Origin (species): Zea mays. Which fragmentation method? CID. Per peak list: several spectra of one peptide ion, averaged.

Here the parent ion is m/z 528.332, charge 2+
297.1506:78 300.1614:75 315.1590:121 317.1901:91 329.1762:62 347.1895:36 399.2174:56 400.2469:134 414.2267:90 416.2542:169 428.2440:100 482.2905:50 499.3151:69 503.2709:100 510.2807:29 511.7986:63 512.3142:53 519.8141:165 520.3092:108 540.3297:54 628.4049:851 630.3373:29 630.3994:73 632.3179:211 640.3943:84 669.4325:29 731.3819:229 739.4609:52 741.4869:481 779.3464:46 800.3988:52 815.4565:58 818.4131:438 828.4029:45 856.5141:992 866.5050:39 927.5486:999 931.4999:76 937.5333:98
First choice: KADIVLVAAR
Confidence in the match: secure, 99%
Other possibilities: nothing close
Modified residues: none; Share of listed intensity explained: 70%; Backbone bonds with an ion: 6 of 9
Marked peaks: 297.1506 is b3-H2O | 300.1614 is y3-NH3 | 315.1590 is b3 | 317.1901 is y3 | 399.2174 is internal-ADIV | 400.2469 is a4 | 416.2542 is y4 | 428.2440 is b4 | 510.2807 is b5-NH3 | 512.3142 is y5-NH3 | 519.8141 is prec-NH3++ | 520.3092 is prec-NH3++ iso1 | 628.4049 is y6 | 640.3943 is b6 | 739.4609 is b7 | 741.4869 is y7 | 856.5141 is y8 | 927.5486 is y9